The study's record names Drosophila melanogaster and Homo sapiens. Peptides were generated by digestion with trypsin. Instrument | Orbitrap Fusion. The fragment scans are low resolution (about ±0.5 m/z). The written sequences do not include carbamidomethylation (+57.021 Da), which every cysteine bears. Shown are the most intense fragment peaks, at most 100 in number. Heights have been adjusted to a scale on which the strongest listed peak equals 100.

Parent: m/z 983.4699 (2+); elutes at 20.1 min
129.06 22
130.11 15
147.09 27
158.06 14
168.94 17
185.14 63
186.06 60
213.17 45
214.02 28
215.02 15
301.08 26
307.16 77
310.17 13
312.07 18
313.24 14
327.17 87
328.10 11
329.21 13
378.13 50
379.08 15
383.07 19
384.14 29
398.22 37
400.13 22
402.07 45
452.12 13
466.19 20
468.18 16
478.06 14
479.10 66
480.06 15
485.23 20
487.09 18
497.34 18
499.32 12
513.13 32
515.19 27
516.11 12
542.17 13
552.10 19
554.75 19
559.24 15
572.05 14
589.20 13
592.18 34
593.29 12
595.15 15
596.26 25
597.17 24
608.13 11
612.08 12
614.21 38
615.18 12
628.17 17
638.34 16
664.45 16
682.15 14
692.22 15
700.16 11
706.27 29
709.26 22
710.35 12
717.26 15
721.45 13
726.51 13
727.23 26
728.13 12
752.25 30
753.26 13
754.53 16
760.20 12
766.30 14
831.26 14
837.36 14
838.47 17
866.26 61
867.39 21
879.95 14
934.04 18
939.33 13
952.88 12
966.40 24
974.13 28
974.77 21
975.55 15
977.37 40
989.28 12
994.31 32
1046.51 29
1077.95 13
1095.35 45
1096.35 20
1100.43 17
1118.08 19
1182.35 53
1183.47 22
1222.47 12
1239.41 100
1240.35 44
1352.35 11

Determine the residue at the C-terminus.
K (lysine).

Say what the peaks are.
y1 147.09, y2 307.16, y3 378.13, y4 479.10, y5 592.18, y6 752.25, y7 866.26, y8 994.31, y9 1095.35, y10 1182.35, y11 1239.41, b2 213.17, b3 327.17, b4 398.22, b5 513.13, b6 614.21, b7 727.23, b11 1100.43, b6-H2O 596.26, b7-H2O 709.26, b8-H2O 766.30, a2 185.14, a5 485.23, y3 isotope 379.08, y4 isotope 480.06, y5 isotope 593.29, b6 isotope 615.18, b7 isotope 728.13, y6 isotope 753.26, y7 isotope 867.39, y9 isotope 1096.35, y10 isotope 1183.47, y11 isotope 1240.35

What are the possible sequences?
IVNADTLGSTQNCLTACK (99%)

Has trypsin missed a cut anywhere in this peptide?
Missed cleavages: none.

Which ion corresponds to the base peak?
The signal at m/z 1239.41 is annotated y11: the last 11 residues (GSTQNCLTACK), charge 1+.

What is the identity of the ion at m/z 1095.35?
At m/z 1095.35: y9, corresponding to the last 9 residues (TQNCLTACK), charge 1+.

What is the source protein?
RE13646p (PNKP, Q8MZ20, Drosophila melanogaster), residues 393 to 410.